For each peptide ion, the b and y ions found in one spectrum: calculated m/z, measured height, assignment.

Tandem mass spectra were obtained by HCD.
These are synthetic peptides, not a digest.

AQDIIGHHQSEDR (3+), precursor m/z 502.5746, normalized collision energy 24
1. 175.119|2 "y1"
2. 200.103|16 "b2"
3. 290.146|3 "y2"
4. 315.130|8 "b3"
5. 386.173|3 "y6(2+)"
6. 428.214|3 "b4"
7. 454.702|4 "y7(2+)"
8. 483.213|15 "y8(2+)"
9. 506.221|2 "y4"
10. 539.755|21 "y9(2+)"
11. 596.297|17 "y10(2+)"
12. 634.279|2 "y5"
13. 653.810|100 "y11(2+)"
14. 717.840|2 "y12(2+)"
15. 771.338|4 "y6"
16. 965.418|1 "y8"

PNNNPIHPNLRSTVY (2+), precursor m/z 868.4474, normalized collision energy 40
1. 182.081|6 "y1"
2. 212.103|43 "b2"
3. 326.146|27 "b3"
4. 440.189|8 "b4"
5. 537.242|4 "b5"
6. 543.788|7 "y9(2+)"
7. 625.330|7 "y5"
8. 634.336|4 "b11(2+)"
9. 648.857|2 "y11(2+)"
10. 738.414|6 "y6"
11. 852.457|7 "y7"
12. 949.510|100 "y8"
13. 1086.569|42 "y9"
14. 1199.653|8 "y10"
15. 1296.706|35 "y11"
16. 1410.749|8 "y12"
17. 1524.792|3 "y13"

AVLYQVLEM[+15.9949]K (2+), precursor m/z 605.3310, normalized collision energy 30
1. 147.113|7 "y1"
2. 171.113|100 "b2"
3. 284.197|60 "b3"
4. 294.148|30 "y2"
5. 382.205|4 "y6(2+)"
6. 423.191|27 "y3"
7. 447.260|6 "b4"
8. 463.736|13 "y7(2+)"
9. 520.278|11 "y8(2+)"
10. 536.275|49 "y4"
11. 575.319|7 "b5"
12. 635.343|59 "y5"
13. 674.387|6 "b6"
14. 763.402|71 "y6"
15. 787.471|2 "b7"
16. 926.465|100 "y7"
17. 1039.549|66 "y8"

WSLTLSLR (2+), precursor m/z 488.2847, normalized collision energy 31
1. 175.119|18 "y1"
2. 274.119|16 "b2"
3. 288.203|9 "y2"
4. 375.235|40 "y3"
5. 387.203|1 "b3"
6. 488.319|31 "y4"
7. 589.367|77 "y5"
8. 702.451|80 "y6"
9. 789.483|100 "y7"

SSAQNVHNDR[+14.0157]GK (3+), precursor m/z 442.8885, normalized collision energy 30
1. 175.071|35 "b2"
2. 370.694|32 "y6(2+)"
3. 374.251|5 "y3"
4. 420.228|10 "y7(2+)"
5. 477.249|37 "y8(2+)"
6. 541.279|20 "y9(2+)"
7. 576.797|100 "y10(2+)"
8. 603.321|32 "y5"
9. 620.313|40 "y11(2+)"
10. 740.380|61 "y6"
11. 839.448|7 "y7"
12. 953.491|25 "y8"

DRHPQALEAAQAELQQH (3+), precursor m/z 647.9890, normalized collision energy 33
1. 156.077|100 "y1"
2. 272.135|11 "b2"
3. 284.135|11 "y2"
4. 317.656|49 "b5(2+)"
5. 353.175|93 "b6(2+)"
6. 363.182|2 "y6(2+)"
7. 409.194|40 "b3"
8. 409.717|32 "b7(2+)"
9. 412.194|14 "y3"
10. 427.212|2 "y7(2+)"
11. 474.238|68 "b8(2+)"
12. 506.247|2 "b4"
13. 509.757|58 "b9(2+)"
14. 525.278|16 "y4"
15. 545.275|14 "b10(2+)"
16. 609.305|13 "b11(2+)"
17. 634.306|11 "b5"
18. 644.823|6 "b12(2+)"
19. 654.321|14 "y5"
20. 705.343|19 "b6"
21. 709.345|5 "b13(2+)"
22. 725.358|23 "y6"
23. 818.427|10 "b7"
24. 853.416|5 "y7"
25. 924.453|8 "y8"
26. 947.469|11 "b8"
27. 995.490|6 "y9"
28. 1018.506|6 "b9"
29. 1089.544|9 "b10"
30. 1124.533|3 "y10"

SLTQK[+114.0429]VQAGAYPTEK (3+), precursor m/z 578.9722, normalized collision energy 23
1. 147.113|2 "y1"
2. 201.123|26 "b2"
3. 302.171|6 "b3"
4. 319.163|2 "y5(2+)"
5. 336.687|1 "b5(2+)"
6. 383.193|3 "y7(2+)"
7. 386.222|5 "b6(2+)"
8. 418.711|4 "y8(2+)"
9. 430.230|2 "b4"
10. 450.251|12 "b7(2+)"
11. 474.256|24 "y4"
12. 482.740|11 "y9(2+)"
13. 485.769|10 "b8(2+)"
14. 514.280|3 "b9(2+)"
15. 532.275|6 "y10(2+)"
16. 549.799|3 "b10(2+)"
17. 637.319|17 "y5"
18. 653.344|16 "y11(2+)"
19. 672.367|8 "b5"
20. 708.356|14 "y6"
21. 717.373|14 "y12(2+)"
22. 765.378|53 "y7"
23. 767.897|100 "y13(2+)"
24. 771.436|15 "b6"
25. 836.415|50 "y8"
26. 899.495|4 "b7"
27. 964.473|15 "y9"
28. 1063.542|4 "y10"
29. 1098.590|2 "b10"

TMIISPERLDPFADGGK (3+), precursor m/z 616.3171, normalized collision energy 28
1. 147.113|2 "y1"
2. 204.134|2 "y2"
3. 233.095|42 "b2"
4. 261.156|10 "y3"
5. 346.180|15 "b3"
6. 376.183|3 "y4"
7. 447.220|2 "y5"
8. 459.264|2 "b4"
9. 538.280|1 "y10(2+)"
10. 651.328|20 "y12(2+)"
11. 691.341|20 "y7"
12. 694.844|64 "y13(2+)"
13. 751.386|79 "y14(2+)"
14. 807.928|100 "y15(2+)"
15. 873.448|4 "y16(2+)"

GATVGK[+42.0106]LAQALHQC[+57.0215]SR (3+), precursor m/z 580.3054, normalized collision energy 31
1. 129.066|2 "b2"
2. 175.119|2 "y1"
3. 230.114|22 "b3"
4. 344.153|6 "y5(2+)"
5. 400.695|2 "y6(2+)"
6. 422.182|7 "y3"
7. 436.214|3 "y7(2+)"
8. 500.243|5 "y8(2+)"
9. 535.762|26 "y9(2+)"
10. 550.240|15 "y4"
11. 592.304|38 "y10(2+)"
12. 677.356|16 "y11(2+)"
13. 687.299|27 "y5"
14. 705.867|100 "y12(2+)"
15. 755.401|20 "y13(2+)"
16. 800.383|12 "y6"
17. 805.925|3 "y14(2+)"
18. 871.420|21 "y7"
19. 999.479|13 "y8"
20. 1070.516|18 "y9"
21. 1183.600|7 "y10"

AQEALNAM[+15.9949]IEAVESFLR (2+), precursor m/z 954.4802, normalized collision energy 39
1. 175.119|97 "y1"
2. 200.103|58 "b2"
3. 288.203|15 "y2"
4. 329.146|40 "b3"
5. 400.183|13 "b4"
6. 435.271|17 "y3"
7. 522.303|87 "y4"
8. 651.346|50 "y5"
9. 750.414|37 "y6"
10. 821.452|100 "y7"
11. 950.494|96 "y8"
12. 1063.578|79 "y9"
13. 1210.614|9 "y10"
14. 1281.651|8 "y11"
15. 1395.694|8 "y12"